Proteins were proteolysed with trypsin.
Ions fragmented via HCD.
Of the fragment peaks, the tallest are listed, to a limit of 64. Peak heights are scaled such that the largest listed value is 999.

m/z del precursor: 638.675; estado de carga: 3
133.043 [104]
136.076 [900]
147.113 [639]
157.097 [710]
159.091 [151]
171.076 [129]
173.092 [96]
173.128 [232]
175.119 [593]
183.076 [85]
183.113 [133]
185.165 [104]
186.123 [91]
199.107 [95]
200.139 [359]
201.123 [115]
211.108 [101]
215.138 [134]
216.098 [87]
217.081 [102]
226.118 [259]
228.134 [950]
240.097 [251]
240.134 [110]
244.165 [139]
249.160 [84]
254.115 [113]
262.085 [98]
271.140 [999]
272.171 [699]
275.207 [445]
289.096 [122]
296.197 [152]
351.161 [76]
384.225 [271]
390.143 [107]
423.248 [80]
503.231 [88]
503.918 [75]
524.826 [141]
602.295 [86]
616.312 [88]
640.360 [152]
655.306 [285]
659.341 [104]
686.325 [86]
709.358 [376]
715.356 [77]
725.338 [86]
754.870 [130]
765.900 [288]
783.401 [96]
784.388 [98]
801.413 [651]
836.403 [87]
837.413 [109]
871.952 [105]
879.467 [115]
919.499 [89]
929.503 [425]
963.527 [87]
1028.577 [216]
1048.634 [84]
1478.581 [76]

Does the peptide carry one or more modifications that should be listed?
Yes, record carbamylation on the N-terminus and carbamidomethylation on C6.

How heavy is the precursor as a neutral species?
1913.003 Da, obtained as 3 × (m/z − 1.00728).

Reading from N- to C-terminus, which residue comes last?
K, lysine.

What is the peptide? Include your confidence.
* [+43.0058]-LNLLTC[+57.0215]QVKPNAEDKK (0.99)

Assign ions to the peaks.
133.043	Imm-C(cam)
147.113	y1
157.097	b1
254.115	b2-NH3
271.140	b2
275.207	y2
384.225	b3
390.143	int TC[+57.0215]Q
503.231	int LTC[+57.0215]Q
655.306	int PNAEDK
709.358	y12 2+
765.900	y13 2+
783.401	y7-H2O
784.388	y7-NH3
801.413	y7
879.467	y15 2+
929.503	y8
1028.577	y9

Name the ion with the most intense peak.
The peak at m/z 271.140 is assigned to b2, which represents the first 2 residues (LN), charge 1+.

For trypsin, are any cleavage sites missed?
1, after K15.